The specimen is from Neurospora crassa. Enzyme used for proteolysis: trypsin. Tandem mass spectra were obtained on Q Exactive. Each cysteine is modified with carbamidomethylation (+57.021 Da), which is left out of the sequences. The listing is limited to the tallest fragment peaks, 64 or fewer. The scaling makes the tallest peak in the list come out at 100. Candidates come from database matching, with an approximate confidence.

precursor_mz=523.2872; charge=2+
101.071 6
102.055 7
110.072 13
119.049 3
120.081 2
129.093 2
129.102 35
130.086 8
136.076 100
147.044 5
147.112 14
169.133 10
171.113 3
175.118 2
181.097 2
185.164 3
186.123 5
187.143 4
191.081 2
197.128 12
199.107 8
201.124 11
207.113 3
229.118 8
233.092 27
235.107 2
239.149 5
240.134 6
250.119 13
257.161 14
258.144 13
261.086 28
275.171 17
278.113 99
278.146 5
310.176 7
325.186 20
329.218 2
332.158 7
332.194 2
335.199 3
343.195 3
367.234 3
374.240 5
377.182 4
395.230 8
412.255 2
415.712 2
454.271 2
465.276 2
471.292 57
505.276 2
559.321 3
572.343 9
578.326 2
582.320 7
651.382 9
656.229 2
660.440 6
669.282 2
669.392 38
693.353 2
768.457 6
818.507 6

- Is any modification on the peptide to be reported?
  No, nothing to report.

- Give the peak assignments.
  * 147.11 = y1
* 275.17 = y2
* 374.24 = y3
* 471.29 = y4
* 572.34 = y5
* 669.39 = y6
* 335.20 = y6²⁺
* 768.46 = y7
* 278.11 = b2
* 377.18 = b3
* 129.10 = y1-H2O
* 130.09 = y1-NH3
* 257.16 = y2-H2O
* 258.14 = y2-NH3
* 454.27 = y4-NH3
* 651.38 = y6-H2O
* 261.09 = b2-NH3
* 250.12 = a2
* 169.13 = VP-CO internal
* 171.11 = PT-CO internal
* 181.10 = PT-H2O internal
* 197.13 = VP internal
* 199.11 = PT internal
* 325.19 = PVQ internal
* 395.23 = VPTP internal
* 101.07 = imm. Q
* 136.08 = imm. Y

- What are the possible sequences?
  YNVPTPVQK, probability 0.99

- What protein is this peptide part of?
  ATP-dependent RNA helicase ded1 (drh-9, Q9P6U9), residues 214 to 222.

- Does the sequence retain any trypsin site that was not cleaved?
  No, none.

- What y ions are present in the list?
  y1, y2, y3, y4, y5, y6 and y7.